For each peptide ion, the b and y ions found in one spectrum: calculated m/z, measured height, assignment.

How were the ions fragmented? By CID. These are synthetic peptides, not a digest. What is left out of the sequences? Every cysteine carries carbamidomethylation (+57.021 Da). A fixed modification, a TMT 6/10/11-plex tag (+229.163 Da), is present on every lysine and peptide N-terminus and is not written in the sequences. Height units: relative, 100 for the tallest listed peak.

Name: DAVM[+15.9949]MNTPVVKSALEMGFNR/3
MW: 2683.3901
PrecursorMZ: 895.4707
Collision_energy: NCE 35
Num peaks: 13
345.197 2 b1
416.234 1 b2
515.303 2 b3
624.292 1 y5
830.962 1 b11²⁺
838.971 2 y13²⁺
866.419 2 y7
874.478 100 b12²⁺
946.517 1 y15²⁺
1024.488 1 y9
1085.555 2 y17²⁺
1170.607 2 y19²⁺
1255.646 2 b19²⁺

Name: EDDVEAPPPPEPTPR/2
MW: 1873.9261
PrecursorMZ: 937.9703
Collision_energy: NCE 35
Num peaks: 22
359.213 6 b1
470.272 20 y4
474.240 20 b2
589.267 65 b3
599.315 1 y5
688.335 15 b4
696.367 4 y6
793.420 13 y7
817.378 61 b5
888.415 89 b6
890.473 22 y8
985.468 13 b7
987.526 100 y9
1058.563 38 y10
1082.520 4 b8
1179.573 1 b9
1187.605 15 y11
1286.674 47 y12
1401.701 14 y13
1405.668 11 b11
1516.728 4 y14
1700.822 2 b14

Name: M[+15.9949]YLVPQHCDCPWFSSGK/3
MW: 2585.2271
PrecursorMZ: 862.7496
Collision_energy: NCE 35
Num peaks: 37
376.276 30 y1
377.206 9 b1
433.297 13 y2
519.284 7 y7²⁺
520.329 22 y3
540.269 4 b2
557.799 7 b7²⁺
599.300 9 y8²⁺
607.361 61 y4
637.815 20 b8²⁺
653.353 24 b3
656.813 4 y9²⁺
695.328 35 b9²⁺
736.829 9 y10²⁺
752.421 89 b4
754.430 63 y5
775.344 59 b10²⁺
805.358 61 y11²⁺
823.870 13 b11²⁺
849.474 4 b5
916.910 22 b12²⁺
917.914 100 y13²⁺
940.509 17 y6
967.448 17 y14²⁺
977.533 28 b6
990.444 28 b13²⁺
1023.990 4 y15²⁺
1033.960 9 b14²⁺
1037.562 93 y7
1077.476 7 b15²⁺
1105.522 11 y16²⁺
1114.592 13 b7
1197.592 37 y8
1312.619 20 y9
1389.649 4 b9
1472.650 13 y10
1549.680 7 b10

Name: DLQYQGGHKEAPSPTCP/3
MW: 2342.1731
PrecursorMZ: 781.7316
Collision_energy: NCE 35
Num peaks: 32
276.101 3 y2
345.197 8 b1
377.149 1 y3
458.281 2 b2
474.202 11 y4
561.234 3 y5
564.785 6 b8²⁺
586.340 5 b3
608.316 3 y9²⁺
658.286 21 y6
676.845 3 y10²⁺
705.356 6 y11²⁺
729.324 31 y7
733.867 64 y12²⁺
743.414 81 b9²⁺
749.403 35 b4
807.936 38 b10²⁺
843.454 100 b11²⁺
858.366 2 y8
877.462 5 b5
879.428 2 y14²⁺
891.981 9 b12²⁺
934.483 3 b6
935.497 52 b13²⁺
943.457 1 y15²⁺
984.023 3 b14²⁺
991.505 5 b7
999.999 4 y16²⁺
1034.547 15 b15²⁺
1114.562 2 b16²⁺
1128.564 1 b8
1215.624 2 y9

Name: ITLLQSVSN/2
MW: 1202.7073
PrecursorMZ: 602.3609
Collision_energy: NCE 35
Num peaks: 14
220.093 39 y2
319.161 3 y3
343.254 6 b1
406.193 11 y4
444.302 3 b2
534.252 10 y5
557.386 7 b3
647.336 4 y6
670.470 13 b4
798.529 21 b5
861.468 3 y8
885.561 10 b6
984.629 100 b7
1071.661 7 b8

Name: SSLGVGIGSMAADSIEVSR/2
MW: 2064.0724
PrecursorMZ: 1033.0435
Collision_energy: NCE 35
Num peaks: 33
317.202 2 b1
361.219 5 y3
404.234 7 b2
490.262 2 y4
517.318 9 b3
574.340 21 b4
673.408 23 b5
690.378 100 y6
730.430 23 b6
805.405 7 y7
843.514 21 b7
874.946 2 y18²⁺
876.442 9 y8
900.535 7 b8
947.479 14 y9
987.567 9 b9
1078.520 5 y10
1118.608 7 b10
1165.552 7 y11
1189.645 9 b11
1222.573 26 y12
1260.682 7 b12
1335.657 5 y13
1375.709 63 b13
1392.679 30 y14
1462.741 2 b14
1491.747 7 y15
1548.769 14 y16
1575.825 5 b15
1661.853 5 y17
1704.868 5 b16
1748.885 2 y18
1890.968 2 b18

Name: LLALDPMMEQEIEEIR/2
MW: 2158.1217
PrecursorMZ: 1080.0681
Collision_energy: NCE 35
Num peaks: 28
343.254 10 b1
417.246 1 y3
456.338 13 b2
527.375 18 b3
640.460 11 b4
659.372 5 y5
755.486 86 b5
788.415 3 y6
852.539 1 b6
908.945 1 y15²⁺
916.473 6 y7
983.580 4 b7
1045.516 6 y8
1114.620 2 b8
1176.557 3 y9
1243.663 4 b9
1307.597 1 y10
1371.721 1 b10
1404.650 100 y11
1500.764 2 b11
1519.677 10 y12
1613.848 2 b12
1632.761 7 y13
1703.798 5 y14
1742.891 1 b13
1816.882 3 y15
1871.933 4 b14
1985.017 1 b15

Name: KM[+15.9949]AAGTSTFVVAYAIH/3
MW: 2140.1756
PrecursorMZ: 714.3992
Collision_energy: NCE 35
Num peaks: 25
269.161 4 y2
340.198 3 y3
438.772 1 b4²⁺
503.261 5 y4
517.807 6 b6²⁺
574.298 2 y5
587.428 2 b1
611.847 6 b8²⁺
633.330 2 y12²⁺
668.848 5 y13²⁺
673.367 5 y6
685.381 26 b9²⁺
734.915 51 b10²⁺
772.435 2 y7
777.885 2 y15²⁺
784.450 26 b11²⁺
805.501 1 b3
819.968 87 b12²⁺
876.538 2 b4
901.500 48 b13²⁺
919.504 2 y8
937.018 100 b14²⁺
993.560 40 b15²⁺
1020.551 1 y9
1107.583 1 y10

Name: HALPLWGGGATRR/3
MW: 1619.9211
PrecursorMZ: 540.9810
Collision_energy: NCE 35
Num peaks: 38
175.119 14 y1
184.118 1 b1²⁺
216.638 1 y3²⁺
219.637 1 b2²⁺
252.156 1 y4²⁺
276.179 9 b3²⁺
280.667 3 y5²⁺
309.178 5 y6²⁺
324.705 19 b4²⁺
331.220 1 y2
337.688 13 y7²⁺
367.229 26 b1
381.247 8 b5²⁺
430.728 51 y8²⁺
432.268 8 y3
438.266 40 b2
474.287 24 b6²⁺
487.270 5 y9²⁺
502.798 32 b7²⁺
503.305 21 y4
531.308 7 b8²⁺
535.796 22 y10²⁺
551.350 100 b3
560.326 12 y5
592.338 16 y11²⁺
595.338 5 b10²⁺
617.348 15 y6
627.857 30 y12²⁺
645.861 3 b11²⁺
648.403 5 b4
674.369 36 y7
723.912 54 b12²⁺
761.487 59 b5
860.449 9 y8
947.566 2 b6
973.533 1 y9
1004.588 1 b7
1070.585 2 y10